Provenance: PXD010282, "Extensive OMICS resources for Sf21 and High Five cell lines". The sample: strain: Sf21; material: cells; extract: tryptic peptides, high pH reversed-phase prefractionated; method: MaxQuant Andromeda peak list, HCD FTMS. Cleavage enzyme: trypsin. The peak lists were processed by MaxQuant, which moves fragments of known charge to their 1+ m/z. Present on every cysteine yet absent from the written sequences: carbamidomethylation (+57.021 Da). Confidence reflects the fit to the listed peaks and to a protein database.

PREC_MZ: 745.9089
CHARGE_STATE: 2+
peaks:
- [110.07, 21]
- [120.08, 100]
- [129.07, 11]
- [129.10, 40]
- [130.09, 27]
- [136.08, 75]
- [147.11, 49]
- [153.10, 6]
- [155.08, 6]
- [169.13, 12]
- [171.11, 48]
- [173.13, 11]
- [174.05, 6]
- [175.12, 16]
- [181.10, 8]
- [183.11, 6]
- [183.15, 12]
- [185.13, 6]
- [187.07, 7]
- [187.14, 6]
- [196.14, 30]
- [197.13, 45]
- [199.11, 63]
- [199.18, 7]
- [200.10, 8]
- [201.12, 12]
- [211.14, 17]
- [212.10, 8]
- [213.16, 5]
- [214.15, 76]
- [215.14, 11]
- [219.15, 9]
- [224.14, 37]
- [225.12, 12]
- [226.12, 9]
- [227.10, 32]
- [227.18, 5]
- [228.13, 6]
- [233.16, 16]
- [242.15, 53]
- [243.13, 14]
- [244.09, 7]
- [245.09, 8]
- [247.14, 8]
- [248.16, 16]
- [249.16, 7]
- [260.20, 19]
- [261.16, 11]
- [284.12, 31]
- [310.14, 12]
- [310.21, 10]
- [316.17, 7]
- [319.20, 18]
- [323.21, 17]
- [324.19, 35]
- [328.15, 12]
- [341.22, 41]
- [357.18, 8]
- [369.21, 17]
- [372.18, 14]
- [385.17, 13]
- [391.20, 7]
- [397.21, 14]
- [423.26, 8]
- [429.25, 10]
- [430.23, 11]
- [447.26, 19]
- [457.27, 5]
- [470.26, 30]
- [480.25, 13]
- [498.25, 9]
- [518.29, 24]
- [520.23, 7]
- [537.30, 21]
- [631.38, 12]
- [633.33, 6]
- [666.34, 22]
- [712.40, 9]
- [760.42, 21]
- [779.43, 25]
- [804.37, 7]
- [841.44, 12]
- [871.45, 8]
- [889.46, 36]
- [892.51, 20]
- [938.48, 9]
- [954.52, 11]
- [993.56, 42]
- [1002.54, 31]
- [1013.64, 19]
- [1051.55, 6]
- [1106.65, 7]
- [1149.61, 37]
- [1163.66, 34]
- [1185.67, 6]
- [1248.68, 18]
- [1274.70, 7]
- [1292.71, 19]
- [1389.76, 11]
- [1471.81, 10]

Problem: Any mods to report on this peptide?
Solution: No modification to report.

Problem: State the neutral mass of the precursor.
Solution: Mass (neutral) 1489.803 Da, computed as (m/z − 1.00728) × 2.

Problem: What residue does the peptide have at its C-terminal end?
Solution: K = lysine.

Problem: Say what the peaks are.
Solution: 147.11 -> y1 +K | 260.20 -> y2 +L | 423.26 -> y3 +Y | 537.30 -> y4 +N | 666.34 -> y5 +E | 779.43 -> y6 +L | 892.51 -> y7 +L | 993.56 -> y8 +T | 1106.65 -> y9 +L | 1163.66 -> y10 +G | 1292.71 -> y11 +E | 1389.76 -> y12 +P | 199.11 -> b2 +TP | 328.15 -> b3 +E | 385.17 -> b4 +G | 498.25 -> b5 +L | 954.52 -> b9 | 129.10 -> y1-H2O | 130.09 -> y1-NH3 | 1274.70 -> y11-H2O | 181.10 -> b2-H2O | 310.14 -> b3-H2O | 480.25 -> b5-H2O | 171.11 -> a2 | 357.18 -> a4 | 470.26 -> a5 | 284.12 -> PEG internal | 391.20 -> NYL internal | 397.21 -> PEGL internal | 457.27 -> TLLE internal | 136.08 -> imm(Y)

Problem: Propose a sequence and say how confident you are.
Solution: TPEGLTLLENYLK (confidence 99%)

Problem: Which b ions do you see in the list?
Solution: b2, b3, b4, b5 and b9.

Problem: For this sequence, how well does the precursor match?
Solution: A theoretical m/z of 745.9087 puts the error at +0.3 ppm.

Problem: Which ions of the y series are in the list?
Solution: y1, y2, y3, y4, y5, y6, y7, y8, y9, y10, y11 and y12.

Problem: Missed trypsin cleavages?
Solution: Missed cleavages: none.